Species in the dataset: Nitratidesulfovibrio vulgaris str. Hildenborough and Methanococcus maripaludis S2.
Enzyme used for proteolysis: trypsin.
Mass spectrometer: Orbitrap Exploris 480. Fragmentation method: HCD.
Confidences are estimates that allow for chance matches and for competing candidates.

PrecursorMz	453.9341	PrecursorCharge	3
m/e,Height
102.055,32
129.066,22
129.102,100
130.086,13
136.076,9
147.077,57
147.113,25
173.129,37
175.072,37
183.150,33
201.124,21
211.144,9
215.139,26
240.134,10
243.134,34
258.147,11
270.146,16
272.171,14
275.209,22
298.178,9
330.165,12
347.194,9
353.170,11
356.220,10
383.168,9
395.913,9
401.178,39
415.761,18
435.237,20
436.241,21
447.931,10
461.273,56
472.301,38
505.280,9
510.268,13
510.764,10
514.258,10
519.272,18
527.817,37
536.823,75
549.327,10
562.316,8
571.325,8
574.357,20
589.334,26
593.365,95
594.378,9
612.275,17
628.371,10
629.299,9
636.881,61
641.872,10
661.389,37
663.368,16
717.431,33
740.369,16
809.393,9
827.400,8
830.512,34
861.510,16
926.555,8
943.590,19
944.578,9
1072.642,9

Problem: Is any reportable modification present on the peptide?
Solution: None to report.

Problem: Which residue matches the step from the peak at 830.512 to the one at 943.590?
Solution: Gap 113.078: leucine or isoleucine (L/I), residue mass 113.084.

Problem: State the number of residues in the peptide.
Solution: Number of residues: 12.

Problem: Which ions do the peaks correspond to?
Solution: 147.113 [y1]; 347.194 [y3]; 589.334 [y5]; 717.431 [y6]; 830.512 [y7]; 415.761 [y7++]; 943.590 [y8]; 472.301 [y8++]; 1072.642 [y9]; 536.823 [y9++]; 593.365 [y10++]; 395.913 [y10+++]; 636.881 [y11++]; 175.072 [b2]; 129.102 [y1-H2O]; 130.086 [y1-NH3]; 258.147 [y2-H2O]; 330.165 [y3-NH3]; 571.325 [y5-H2O]; 527.817 [y9-H2O++]; 628.371 [y11-NH3++]; 270.146 [b3-H2O]; 147.077 [a2]; 447.931 [precursor-H2O+++]; 173.129 [int(SL-CO)]; 201.124 [int(SL)]; 215.139 [int(LE-CO)]; 243.134 [int(LE)]; 356.220 [int(LEI)]; 102.055 [imm(E)]

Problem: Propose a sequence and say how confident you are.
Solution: SSLEILKNKAEK - very strong
Probably mixed in: ERDPNKPISISLGEKK, 4+, precursor 453.51. Ions: 275.209 [y2]; 401.178 [b3]; 461.273 [y4]; 574.357 [y5]; 612.275 [b5]; 661.389 [y6]; 740.369 [b6]; 861.510 [y8]